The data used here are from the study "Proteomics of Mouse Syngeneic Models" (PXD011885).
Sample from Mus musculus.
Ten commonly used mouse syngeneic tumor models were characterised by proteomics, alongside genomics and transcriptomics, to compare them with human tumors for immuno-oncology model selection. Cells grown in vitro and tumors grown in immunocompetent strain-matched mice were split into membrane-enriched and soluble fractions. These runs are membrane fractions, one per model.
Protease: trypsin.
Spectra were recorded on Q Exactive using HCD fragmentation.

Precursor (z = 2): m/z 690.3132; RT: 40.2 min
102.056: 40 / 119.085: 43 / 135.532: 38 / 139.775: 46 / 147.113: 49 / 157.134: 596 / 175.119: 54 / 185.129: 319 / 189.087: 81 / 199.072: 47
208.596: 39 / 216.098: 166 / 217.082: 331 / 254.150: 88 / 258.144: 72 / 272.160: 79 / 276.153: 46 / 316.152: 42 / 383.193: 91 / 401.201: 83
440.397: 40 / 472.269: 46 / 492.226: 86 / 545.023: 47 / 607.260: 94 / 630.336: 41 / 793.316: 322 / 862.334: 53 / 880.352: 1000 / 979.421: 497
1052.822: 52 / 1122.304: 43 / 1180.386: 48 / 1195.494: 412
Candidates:
* ALSEVSGEDSEEK	99%
PTMs: none | Elemental formula: C55H90N14O27 | Calculated monoisotopic mass: 1378.6100 Da | Explained intensity: 86% | Backbone bonds with an ion: 9 of 12 | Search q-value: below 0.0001 | Protein match: Volume-regulated anion channel subunit LRRC8C (Lrrc8c, Q8R502) | Residues: 174-186 | Precursor neutral mass: 1378.612 Da | Order not fixed by the main ion series: A1-L2, G7-E8, S10-E11
Ion assignments: 147.11 (y1); 276.15 (y2); 492.23 (y4); 607.26 (y5); 793.32 (y7); 880.35 (y8); 979.42 (y9); 1195.49 (y11); 185.13 (b2); 272.16 (b3); 401.20 (b4); 258.14 (y2-H2O); 862.33 (y8-H2O); 254.15 (b3-H2O); 383.19 (b4-H2O); 157.13 (a2); 189.09 (internal-SE-CO); 199.07 (internal-SE-H2O); 217.08 (internal-SE); 316.15 (internal-SEV); 102.06 (immonium E)